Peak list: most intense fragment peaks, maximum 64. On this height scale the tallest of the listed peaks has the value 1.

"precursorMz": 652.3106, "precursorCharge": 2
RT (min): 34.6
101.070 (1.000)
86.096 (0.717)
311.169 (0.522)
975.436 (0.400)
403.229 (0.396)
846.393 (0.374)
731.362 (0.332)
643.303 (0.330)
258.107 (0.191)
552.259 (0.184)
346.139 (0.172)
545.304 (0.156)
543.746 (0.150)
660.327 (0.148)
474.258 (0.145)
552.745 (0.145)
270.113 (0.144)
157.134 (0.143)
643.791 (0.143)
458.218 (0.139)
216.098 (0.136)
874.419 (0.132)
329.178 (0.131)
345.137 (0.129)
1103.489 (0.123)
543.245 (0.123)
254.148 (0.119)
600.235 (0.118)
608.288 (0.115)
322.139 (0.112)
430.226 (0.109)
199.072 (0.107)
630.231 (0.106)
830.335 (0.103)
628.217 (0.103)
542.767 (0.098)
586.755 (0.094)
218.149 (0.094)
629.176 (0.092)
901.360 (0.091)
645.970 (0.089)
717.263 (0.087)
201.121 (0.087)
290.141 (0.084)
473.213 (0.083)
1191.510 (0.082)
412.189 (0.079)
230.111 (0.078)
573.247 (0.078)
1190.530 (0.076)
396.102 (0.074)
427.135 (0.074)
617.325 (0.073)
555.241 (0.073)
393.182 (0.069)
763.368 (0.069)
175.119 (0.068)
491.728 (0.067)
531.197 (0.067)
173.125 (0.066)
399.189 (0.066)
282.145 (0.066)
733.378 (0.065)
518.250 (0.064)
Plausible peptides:
1) LSQEDADAALDR	99%
Modifications: none; Elemental formula: C52H86N16O23; Monoisotopic mass: 1302.6052 Da; Mass error: +1.1 ppm; Intensity explained: 69%; Cleavages seen: 11 of 11; From protein: enoyl-CoA hydratase (fadB, I3R8E2)
Fragment matches: 86.096 imm. L/I, 101.070 imm. Q, 173.125 a2, 175.119 y1, 201.121 b2, 216.098 internal SQ, 230.111 internal QE-CO, 258.107 internal QE, 290.141 y2, 311.169 b3-H2O, 329.178 b3, 345.137 internal SQE, 403.229 y3, 430.226 a4, 458.218 b4, 474.258 y4, 543.245 y10-H2O++, 543.746 y10-NH3++, 545.304 y5, 552.259 y10++, 555.241 b5-H2O, 573.247 b5, 586.755 y11-H2O++, 643.303 precursor-H2O++, 643.791 precursor-NH3++, 660.327 y6, 731.362 y7, 830.335 b8, 846.393 y8, 975.436 y9, 1103.489 y10, 1190.530 y11

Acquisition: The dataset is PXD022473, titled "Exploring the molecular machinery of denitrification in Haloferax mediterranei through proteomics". Material from Haloferax mediterranei ATCC 33500 was analysed. Sample conditions: strain: R-4 (ATCC 33500); material: membrane fraction (detergent micelles); genotype: wild type; treatment: anaerobic with 50 mM nitrate (denitrifying); time: 6 days anaerobic incubation; medium: 20% salt water with 0.5% yeast extract; extract: Triton X-100 solubilised membrane proteins; method: reversed-phase peptide LC, positive ESI QTOF, Auto MS/MS. Proteolysis was carried out with trypsin. Tandem mass spectra were obtained by CID.